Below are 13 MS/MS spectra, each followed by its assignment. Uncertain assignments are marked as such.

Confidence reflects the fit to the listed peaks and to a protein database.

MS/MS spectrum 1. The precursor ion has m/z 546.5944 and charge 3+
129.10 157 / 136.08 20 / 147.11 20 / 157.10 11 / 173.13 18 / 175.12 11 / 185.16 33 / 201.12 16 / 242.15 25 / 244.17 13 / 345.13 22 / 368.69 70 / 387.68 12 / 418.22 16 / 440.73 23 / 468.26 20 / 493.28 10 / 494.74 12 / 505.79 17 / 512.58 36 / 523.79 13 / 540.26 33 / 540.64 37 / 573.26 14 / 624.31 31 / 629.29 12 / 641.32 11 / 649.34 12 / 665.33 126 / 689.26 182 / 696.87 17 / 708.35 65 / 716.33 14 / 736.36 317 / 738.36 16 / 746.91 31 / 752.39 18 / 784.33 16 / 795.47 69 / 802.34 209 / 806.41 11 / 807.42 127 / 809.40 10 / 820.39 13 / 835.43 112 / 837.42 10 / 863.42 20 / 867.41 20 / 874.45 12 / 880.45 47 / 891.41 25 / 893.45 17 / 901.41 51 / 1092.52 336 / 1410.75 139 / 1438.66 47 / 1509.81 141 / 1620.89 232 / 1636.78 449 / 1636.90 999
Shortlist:
  TPSC[+57.0215]QDIVAGDMSKK at M+1, probability 99%
Elemental formula: C66H113N19O25S2
Source protein: Lymphocyte-specific protein 1 (Lsp1, P19973)
Peak annotations:
ion	m/z
y1-H2O	129.10
y1	147.11
y7^2	368.69
y8^2	418.22
y4	493.28
y14^3	512.58
p-H2O^3	540.26
y6	665.33
b6	689.26
y7	736.36
b7-H2O	784.33
b7	802.34
y8	835.43
b8	901.41
y13	1438.66

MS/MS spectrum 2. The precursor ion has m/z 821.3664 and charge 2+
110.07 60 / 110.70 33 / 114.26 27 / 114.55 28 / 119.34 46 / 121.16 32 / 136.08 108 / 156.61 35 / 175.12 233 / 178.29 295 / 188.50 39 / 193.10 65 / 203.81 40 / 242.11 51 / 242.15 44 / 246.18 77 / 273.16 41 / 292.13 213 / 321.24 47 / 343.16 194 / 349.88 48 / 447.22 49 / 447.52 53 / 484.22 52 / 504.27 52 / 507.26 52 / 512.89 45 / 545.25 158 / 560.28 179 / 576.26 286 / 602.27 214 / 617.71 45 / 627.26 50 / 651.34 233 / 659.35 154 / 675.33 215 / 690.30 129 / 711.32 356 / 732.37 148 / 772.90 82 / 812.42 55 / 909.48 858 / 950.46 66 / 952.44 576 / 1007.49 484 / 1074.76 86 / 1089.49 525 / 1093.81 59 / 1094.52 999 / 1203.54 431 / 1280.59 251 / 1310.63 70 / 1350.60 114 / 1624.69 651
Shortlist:
  GYAFNHS[+27.9949]ADFETVR, probability 85%
Elemental formula: C73H100N20O24
Peak annotations:
ion	m/z
imm. H	110.07
imm. Y	136.08
y1	175.12
a2	193.10
b3	292.13
y9^2	545.25
y10^2	602.27
y5	651.34
b6	690.30
y12^2	711.32
y8	952.44
y9	1089.49
y10	1203.54
y11	1350.60

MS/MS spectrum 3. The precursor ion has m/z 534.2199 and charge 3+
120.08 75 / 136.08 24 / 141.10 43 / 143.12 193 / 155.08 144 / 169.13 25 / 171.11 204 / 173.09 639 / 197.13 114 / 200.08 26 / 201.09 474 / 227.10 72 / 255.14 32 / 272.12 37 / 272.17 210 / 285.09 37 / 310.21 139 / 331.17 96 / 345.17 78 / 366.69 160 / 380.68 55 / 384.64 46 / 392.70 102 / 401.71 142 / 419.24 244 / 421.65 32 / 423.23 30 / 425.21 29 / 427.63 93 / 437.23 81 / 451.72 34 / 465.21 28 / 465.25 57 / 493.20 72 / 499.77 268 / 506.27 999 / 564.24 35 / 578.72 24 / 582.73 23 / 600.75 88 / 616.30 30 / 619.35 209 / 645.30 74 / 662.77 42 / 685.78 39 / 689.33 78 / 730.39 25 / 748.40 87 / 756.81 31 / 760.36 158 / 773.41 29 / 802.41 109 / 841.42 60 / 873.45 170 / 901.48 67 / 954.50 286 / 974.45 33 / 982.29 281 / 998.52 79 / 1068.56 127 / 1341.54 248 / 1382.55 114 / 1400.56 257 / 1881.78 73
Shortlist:
  AEAEAQAEELSFPR, carrying an iron(III) ion in place of three protons (+52.911 Da) at an undetermined site, probability 90%
Peak annotations:
ion	m/z
imm. F	120.08
a2	173.09
b2	201.09
y2-NH3	255.14
b3	272.12
y2	272.17
y3	419.24
y4	506.27
y10^2	600.75
y5	619.35
y6-H2O	730.39
y6	748.40
b9	982.29
y12-H2O	1382.55
y12	1400.56

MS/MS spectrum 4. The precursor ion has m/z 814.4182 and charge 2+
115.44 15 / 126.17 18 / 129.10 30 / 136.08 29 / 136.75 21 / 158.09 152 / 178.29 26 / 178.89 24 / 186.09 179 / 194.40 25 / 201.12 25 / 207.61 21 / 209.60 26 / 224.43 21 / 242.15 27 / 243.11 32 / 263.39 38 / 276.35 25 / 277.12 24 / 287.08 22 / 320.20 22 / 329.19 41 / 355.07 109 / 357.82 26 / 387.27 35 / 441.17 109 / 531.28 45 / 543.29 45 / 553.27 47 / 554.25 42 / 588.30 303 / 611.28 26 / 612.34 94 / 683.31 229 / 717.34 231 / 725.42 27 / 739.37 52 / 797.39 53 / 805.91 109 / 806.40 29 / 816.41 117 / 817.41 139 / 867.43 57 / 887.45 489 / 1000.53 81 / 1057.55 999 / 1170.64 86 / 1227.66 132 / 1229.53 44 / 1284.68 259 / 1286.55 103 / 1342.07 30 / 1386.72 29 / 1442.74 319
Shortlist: no peptide assigned

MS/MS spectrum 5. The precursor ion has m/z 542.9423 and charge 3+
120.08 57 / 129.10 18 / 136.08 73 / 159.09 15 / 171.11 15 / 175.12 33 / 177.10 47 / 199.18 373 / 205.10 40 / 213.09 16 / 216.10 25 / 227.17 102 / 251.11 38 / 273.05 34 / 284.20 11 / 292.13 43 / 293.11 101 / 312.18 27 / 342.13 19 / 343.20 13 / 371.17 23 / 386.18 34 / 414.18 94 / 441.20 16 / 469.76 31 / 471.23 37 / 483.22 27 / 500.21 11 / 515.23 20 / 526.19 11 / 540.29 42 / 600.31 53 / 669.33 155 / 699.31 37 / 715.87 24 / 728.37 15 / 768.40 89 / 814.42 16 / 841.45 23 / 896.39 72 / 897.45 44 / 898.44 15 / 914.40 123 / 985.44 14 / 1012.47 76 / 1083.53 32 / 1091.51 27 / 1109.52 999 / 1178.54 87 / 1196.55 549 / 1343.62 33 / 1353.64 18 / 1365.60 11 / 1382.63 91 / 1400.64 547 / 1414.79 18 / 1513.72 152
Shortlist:
  IIGFSPDEVES[+27.9949]IHR, probability 90%
Elemental formula: C72H111N19O24
Source protein: Unconventional myosin-Ig (Myo1g, Q5SUA5)
Peak annotations:
ion	m/z
imm. F	120.08
int(IG)	171.11
y1	175.12
int(GF-CO)	177.10
a2	199.18
int(GF)	205.10
int(PD)	213.09
b2	227.17
b3	284.20
int(GFS)	292.13
y2	312.18
int(PDE)	342.13
int(PDEV)	441.20
y4	540.29
y5	669.33
y6	768.40
y8	1012.47
y9-H2O	1091.51
y9	1109.52
y10-H2O	1178.54
y10	1196.55
y11	1343.62
y12-H2O	1382.63
y12	1400.64
y13	1513.72

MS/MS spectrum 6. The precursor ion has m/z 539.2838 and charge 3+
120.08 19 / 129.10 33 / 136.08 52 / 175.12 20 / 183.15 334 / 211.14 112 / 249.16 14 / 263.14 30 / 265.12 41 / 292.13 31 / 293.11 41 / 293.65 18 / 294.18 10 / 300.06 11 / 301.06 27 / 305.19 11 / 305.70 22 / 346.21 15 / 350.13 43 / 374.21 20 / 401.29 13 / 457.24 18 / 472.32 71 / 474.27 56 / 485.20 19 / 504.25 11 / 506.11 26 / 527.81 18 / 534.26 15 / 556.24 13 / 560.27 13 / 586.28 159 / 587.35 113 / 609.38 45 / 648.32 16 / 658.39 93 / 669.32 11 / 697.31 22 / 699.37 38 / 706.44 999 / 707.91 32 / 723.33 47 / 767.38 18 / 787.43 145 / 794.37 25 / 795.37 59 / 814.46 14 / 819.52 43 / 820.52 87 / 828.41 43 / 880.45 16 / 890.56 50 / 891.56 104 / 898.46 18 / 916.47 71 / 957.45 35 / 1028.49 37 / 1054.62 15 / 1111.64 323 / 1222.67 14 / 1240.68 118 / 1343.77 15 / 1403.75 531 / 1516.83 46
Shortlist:
  EVVKSPMQ[+0.9840]ELQQAK, probability 45%
Peak annotations:
ion	m/z
y1-H2O	129.10
y5^2	294.18
y3	346.21
y4-NH3	457.24
y4	474.27
y5	587.35
y6-NH3	699.37
y7-NH3	828.41

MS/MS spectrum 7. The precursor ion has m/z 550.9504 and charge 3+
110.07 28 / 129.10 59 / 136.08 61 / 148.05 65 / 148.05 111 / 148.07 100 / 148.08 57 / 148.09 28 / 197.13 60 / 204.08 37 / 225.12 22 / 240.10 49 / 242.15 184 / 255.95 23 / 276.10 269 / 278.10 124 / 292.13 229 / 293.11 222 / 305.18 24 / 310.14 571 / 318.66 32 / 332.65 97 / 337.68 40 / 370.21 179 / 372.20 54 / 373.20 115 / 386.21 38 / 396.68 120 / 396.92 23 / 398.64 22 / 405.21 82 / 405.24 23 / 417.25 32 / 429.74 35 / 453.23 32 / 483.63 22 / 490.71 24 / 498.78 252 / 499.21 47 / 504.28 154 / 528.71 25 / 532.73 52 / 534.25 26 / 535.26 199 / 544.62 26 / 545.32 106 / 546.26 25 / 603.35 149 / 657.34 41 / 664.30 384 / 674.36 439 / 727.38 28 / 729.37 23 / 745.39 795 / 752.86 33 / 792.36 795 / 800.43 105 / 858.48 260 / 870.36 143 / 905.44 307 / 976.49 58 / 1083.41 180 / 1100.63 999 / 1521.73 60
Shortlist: no confident match

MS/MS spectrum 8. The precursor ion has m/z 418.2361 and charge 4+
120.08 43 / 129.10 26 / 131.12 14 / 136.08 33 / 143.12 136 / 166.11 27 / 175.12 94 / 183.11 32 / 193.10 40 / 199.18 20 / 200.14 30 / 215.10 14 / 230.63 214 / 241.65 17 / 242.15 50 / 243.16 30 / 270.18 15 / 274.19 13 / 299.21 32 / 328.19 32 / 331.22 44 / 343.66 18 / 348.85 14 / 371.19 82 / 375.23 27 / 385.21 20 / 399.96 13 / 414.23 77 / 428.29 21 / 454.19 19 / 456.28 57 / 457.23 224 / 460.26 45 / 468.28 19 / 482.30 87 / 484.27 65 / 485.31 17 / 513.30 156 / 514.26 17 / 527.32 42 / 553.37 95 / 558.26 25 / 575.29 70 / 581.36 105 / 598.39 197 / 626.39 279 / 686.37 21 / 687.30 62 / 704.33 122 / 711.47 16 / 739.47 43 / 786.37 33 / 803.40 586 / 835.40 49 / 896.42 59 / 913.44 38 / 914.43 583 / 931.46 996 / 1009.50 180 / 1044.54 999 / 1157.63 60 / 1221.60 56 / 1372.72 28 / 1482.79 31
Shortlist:
  [+57.0215]-LKDVLLQVEDERR, probability 60%
  LK[+57.0215]DVLLQVEDERR, probability 10%
These differ only in where the modification sits.
Peak annotations under the best match:
ion	m/z
a1	143.12
y2^2	166.11
y1	175.12
int(DV)	215.10
y3^2	230.63
int(LQ)	242.15
b2	299.21
int(DVL)	328.19
y2	331.22
y5-H2O^2	343.66
y8^3	348.85
b3	414.23
int(KDVL)	456.28
y7-H2O^2	457.23
y3	460.26
b4	513.30
y8-NH3^2	514.26
y4-NH3	558.26
y4	575.29
a5	598.39
b5	626.39
y11^2	686.37
y5-NH3	687.30
y5	704.33
a6	711.47
b6	739.47
y6-NH3	786.37
y6	803.40
y7-H2O	913.44
y7-NH3	914.43
y7	931.46
y8	1044.54
y9	1157.63
y12-NH3	1482.79

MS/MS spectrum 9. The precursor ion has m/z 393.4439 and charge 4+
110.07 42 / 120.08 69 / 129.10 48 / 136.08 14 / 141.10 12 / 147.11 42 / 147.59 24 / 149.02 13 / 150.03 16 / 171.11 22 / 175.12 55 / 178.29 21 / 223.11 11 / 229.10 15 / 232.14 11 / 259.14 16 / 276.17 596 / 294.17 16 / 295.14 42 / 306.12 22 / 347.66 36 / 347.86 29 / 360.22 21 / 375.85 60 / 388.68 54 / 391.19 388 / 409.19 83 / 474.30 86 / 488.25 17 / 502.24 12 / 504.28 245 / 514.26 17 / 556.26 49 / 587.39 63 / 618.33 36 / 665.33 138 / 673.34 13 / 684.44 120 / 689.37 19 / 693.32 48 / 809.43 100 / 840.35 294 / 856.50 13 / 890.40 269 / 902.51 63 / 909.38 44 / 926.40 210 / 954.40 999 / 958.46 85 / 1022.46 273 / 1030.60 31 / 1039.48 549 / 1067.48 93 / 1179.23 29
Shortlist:
  RHDFHM[+15.9949]NILDTR, probability 99%
Elemental formula: C66H103N23O20S
Source protein: Programmed cell death protein 1 (Pdcd1, Q02242)
Termini: one end was not made by the enzyme
Peak annotations:
ion	m/z
imm. H	110.07
imm. F	120.08
b2^2	147.59
y1	175.12
y2-NH3	259.14
y2	276.17
b2	294.17
y3	391.19
b3	409.19
y4	504.28
b4	556.26
a5	665.33
b5	693.32
b6	840.35
b7-CH4SO	890.40
a7	926.40
b7	954.40
a8	1039.48
b8	1067.48

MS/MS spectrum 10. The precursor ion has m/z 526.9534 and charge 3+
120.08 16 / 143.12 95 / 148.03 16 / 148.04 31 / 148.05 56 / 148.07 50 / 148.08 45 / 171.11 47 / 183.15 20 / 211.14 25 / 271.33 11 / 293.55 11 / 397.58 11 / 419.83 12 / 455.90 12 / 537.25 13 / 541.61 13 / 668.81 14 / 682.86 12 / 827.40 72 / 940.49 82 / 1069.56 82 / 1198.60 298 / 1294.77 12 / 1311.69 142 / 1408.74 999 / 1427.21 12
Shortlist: unidentified

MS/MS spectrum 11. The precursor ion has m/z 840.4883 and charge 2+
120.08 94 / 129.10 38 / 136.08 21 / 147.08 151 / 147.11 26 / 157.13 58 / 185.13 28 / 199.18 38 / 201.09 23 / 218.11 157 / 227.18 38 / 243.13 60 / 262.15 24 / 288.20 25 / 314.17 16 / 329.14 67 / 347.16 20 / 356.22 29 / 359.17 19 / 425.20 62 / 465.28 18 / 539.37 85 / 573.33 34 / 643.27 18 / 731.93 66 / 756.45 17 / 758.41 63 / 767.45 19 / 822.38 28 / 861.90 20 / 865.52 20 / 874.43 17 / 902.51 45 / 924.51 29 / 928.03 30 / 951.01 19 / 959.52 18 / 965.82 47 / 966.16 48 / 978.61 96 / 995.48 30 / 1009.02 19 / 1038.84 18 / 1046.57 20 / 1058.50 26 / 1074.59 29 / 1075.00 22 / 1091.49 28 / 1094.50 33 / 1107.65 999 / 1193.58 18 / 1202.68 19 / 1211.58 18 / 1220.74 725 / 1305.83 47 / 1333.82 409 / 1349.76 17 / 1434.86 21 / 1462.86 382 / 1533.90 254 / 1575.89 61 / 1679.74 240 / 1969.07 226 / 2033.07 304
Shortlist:
  IGLVRPGTALELLEAQ, probability 99%
Elemental formula: C75H130N20O23
Source protein: Desmoplakin (Dsp, E9Q557)
Termini: one end was not made by the enzyme
Peak annotations:
ion	m/z
y1	147.08
int(AL-CO)	157.13
int(AL)	185.13
int(LL-CO)	199.18
y2-NH3	201.09
y2	218.11
int(LL)	227.18
int(LE)	243.13
int(ALE)	314.17
y3-H2O	329.14
y3	347.16
int(LEL)	356.22
b5	539.37
y5	573.33
b14^2	731.93
b15^2	767.45
b9	865.52
b10	978.61
b11	1107.65
b12	1220.74
a13	1305.83
b13	1333.82
a14	1434.86
b14	1462.86
b15	1533.90

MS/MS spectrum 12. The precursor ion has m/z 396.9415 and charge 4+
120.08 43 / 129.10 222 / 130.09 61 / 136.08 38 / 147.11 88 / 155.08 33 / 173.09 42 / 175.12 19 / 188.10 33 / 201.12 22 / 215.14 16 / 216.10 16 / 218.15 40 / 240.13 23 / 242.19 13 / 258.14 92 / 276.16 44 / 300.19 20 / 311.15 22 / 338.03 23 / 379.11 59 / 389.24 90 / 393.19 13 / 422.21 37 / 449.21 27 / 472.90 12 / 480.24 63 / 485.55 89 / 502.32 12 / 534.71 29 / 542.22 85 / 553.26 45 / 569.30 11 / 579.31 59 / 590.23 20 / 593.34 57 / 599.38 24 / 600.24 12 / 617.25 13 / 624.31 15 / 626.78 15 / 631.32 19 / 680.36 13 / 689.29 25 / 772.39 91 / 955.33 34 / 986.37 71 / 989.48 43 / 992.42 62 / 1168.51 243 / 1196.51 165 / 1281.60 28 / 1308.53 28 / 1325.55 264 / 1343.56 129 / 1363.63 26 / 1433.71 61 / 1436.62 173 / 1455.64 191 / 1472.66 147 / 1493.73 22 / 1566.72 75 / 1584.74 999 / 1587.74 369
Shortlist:
  LKEC[+57.0215]C[+57.0215]EKPLLEK with a calcium ion in place of two protons (+37.947 Da); the site is not settled, probability 90%
Source protein: Albumin (ALB, P02768)
Peak annotations:
ion	m/z
y1-H2O	129.10
y1-NH3	130.09
y1	147.11
b2	242.19
y2-H2O	258.14
y2	276.16
y5^2	300.19
y3	389.24
y4	502.32
b8^2	542.22
y5	599.38
b7	986.37
a9	1168.51
b9	1196.51
y10-H2O	1325.55
y10	1343.56
p	1584.74

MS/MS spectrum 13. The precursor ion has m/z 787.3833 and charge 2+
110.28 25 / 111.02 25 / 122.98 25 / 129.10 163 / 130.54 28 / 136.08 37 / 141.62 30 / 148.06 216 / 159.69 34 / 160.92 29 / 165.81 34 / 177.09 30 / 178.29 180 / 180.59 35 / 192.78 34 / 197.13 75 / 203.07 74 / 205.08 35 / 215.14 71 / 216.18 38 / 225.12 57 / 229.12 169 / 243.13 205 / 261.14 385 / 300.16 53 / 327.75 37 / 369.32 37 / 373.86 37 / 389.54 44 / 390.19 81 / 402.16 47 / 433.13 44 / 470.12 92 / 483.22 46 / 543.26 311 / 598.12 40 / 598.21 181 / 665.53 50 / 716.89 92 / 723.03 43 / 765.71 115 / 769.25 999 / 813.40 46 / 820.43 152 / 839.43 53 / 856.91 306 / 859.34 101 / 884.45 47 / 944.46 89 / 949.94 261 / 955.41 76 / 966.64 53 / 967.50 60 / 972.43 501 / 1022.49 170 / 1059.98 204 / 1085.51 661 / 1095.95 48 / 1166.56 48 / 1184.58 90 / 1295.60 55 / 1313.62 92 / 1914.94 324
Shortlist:
  [+57.0215]-AGDTVGEGDLLVELE, probability 35%
  AGD[+57.0215]TVGEGDLLVELE, probability 30%
These differ only in where the modification sits.
Peak annotations under the best match:
ion	m/z
y1	148.06
y2-H2O	243.13
y2	261.14
y3	390.19
b4	402.16
b5-H2O	483.22
b9	859.34
b10	972.43
b11	1085.51
b12	1184.58
b13	1313.62

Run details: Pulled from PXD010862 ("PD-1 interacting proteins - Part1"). Sample source (organism): Mus musculus. Digested with trypsin. Instrument used: Orbitrap Fusion Lumos. Fragments with a clear isotope pattern were recalculated as singly charged ions.